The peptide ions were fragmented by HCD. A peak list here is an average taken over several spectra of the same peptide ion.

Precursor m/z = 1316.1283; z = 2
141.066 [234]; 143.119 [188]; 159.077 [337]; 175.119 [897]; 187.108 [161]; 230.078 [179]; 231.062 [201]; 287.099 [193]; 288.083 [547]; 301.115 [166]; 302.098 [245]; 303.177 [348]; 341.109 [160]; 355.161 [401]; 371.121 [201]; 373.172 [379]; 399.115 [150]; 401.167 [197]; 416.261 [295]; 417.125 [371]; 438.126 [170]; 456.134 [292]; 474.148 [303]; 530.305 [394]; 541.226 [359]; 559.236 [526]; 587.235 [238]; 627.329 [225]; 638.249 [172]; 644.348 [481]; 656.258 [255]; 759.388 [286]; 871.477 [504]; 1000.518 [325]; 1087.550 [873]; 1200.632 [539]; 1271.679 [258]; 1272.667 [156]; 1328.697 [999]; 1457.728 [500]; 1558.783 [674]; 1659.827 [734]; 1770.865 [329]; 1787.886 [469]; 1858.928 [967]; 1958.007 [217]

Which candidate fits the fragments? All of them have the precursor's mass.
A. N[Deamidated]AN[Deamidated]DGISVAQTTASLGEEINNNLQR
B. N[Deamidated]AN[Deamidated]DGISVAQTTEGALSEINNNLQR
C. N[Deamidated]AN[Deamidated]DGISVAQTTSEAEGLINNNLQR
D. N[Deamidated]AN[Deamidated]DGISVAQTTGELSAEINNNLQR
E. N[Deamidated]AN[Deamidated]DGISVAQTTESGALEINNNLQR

Answer: B
In terms of matched b and y ions, the counts are 17 for A, 21 for B, 16 for C, 18 for D and 18 for E.

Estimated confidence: almost certain
Fragment assignments:
- y1 +R, 175.119
- y2 +Q, 303.177
- y3 +L, 416.261
- y4 +N, 530.305
- y5 +N, 644.348
- y7 +IN, 871.477
- y8 +E, 1000.518
- y9 +S, 1087.550
- y10 +L, 1200.632
- y11 +A, 1271.679
- y12 +G, 1328.697
- y13 +E, 1457.728
- y14 +T, 1558.783
- y15 +T, 1659.827
- y16 +Q, 1787.886
- y17 +A, 1858.928
- y18 +V, 1958.007
- b3 +N[Deamidated]AN[Deamidated], 302.098
- b4 +D, 417.125
- b5 +G, 474.148
- b6 +I, 587.235
- y5-NH3, 627.329
- y16-NH3, 1770.865
- b4-H2O, 399.115
- b5-H2O, 456.134
- b7-H2O, 656.258
- a2, 159.077
- a6, 559.236
- internal SV, 187.108
- internal N[Deamidated]D, 231.062
- internal N[Deamidated]DG, 288.083
- internal DGIS, 373.172
- internal N[Deamidated]DGI, 401.167
- y11 13C, 1272.667